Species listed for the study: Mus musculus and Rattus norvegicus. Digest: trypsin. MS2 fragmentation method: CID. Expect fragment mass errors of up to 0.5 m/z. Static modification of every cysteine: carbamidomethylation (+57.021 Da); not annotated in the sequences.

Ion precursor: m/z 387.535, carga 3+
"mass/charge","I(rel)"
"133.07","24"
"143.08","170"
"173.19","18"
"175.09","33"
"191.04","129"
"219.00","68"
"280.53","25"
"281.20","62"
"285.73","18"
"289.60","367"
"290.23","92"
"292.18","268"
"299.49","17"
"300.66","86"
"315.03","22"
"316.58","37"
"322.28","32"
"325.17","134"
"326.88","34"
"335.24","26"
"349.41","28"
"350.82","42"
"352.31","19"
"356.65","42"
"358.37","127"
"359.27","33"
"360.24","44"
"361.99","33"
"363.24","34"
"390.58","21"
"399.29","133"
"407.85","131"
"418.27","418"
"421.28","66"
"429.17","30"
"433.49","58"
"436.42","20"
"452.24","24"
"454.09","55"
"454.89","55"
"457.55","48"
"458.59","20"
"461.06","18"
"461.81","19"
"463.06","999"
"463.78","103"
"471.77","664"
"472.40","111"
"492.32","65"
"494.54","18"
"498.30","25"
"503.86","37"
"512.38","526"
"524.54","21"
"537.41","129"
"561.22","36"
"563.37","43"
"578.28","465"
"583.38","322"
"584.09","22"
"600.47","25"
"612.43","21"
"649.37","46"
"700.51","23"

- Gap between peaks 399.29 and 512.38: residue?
  The match is leucine or isoleucine (L/I): gap 113.09, residue mass 113.08.

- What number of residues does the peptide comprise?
  Length: 9 residues.

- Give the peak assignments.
  175.09 (y1 +R) | 290.23 (y2 +D) | 418.27 (y3 +Q) | 578.28 (y4 +C) | 289.60 (y4 2+) | 649.37 (y5 +A) | 325.17 (y5 2+) | 399.29 (b3 +RLE) | 512.38 (b4 +L) | 583.38 (b5 +A) | 292.18 (b5 2+) | 436.42 (b7 2+ +CQ)

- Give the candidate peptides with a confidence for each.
  RLELACQDR (confidence 90%)

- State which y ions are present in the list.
  y1, y2, y3, y4 and y5.

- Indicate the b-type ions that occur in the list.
  b3, b4, b5 and b7.

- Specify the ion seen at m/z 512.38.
  For m/z 512.38, the assignment is b4: the first 4 residues (RLEL), charge 1+.